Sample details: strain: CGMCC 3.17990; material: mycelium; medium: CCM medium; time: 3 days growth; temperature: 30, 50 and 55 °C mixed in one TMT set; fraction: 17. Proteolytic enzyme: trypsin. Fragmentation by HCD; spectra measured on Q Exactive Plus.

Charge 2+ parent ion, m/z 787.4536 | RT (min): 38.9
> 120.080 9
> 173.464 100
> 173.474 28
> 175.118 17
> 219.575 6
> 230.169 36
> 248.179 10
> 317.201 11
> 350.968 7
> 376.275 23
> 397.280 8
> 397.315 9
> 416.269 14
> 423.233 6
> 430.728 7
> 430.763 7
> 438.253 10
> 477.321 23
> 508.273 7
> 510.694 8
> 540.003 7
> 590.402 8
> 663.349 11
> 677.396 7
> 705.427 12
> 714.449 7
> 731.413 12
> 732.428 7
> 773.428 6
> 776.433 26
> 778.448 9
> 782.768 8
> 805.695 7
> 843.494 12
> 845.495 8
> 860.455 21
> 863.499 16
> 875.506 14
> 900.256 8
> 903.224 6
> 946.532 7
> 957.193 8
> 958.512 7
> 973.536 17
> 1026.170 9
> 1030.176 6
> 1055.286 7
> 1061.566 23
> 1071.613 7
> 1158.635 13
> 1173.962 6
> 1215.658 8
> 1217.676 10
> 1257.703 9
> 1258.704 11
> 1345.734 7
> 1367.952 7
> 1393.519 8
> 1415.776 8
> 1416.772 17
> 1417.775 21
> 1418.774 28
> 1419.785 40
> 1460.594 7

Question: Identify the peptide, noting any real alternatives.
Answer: {"[+229.1629]-SVSLDEIIEIAR": "high, 99%"}

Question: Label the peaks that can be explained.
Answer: y1 (175.12); y6 (714.45); y7 (843.49); y8 (958.51); y9 (1071.61); y10 (1158.64); y11 (1257.70); b1 (317.20); b2 (416.27); b5 (731.41); b6 (860.46); b7 (973.54); b9 (1215.66); p-18^2 (778.45); tag ion (230.17); y11 isotope (1258.70)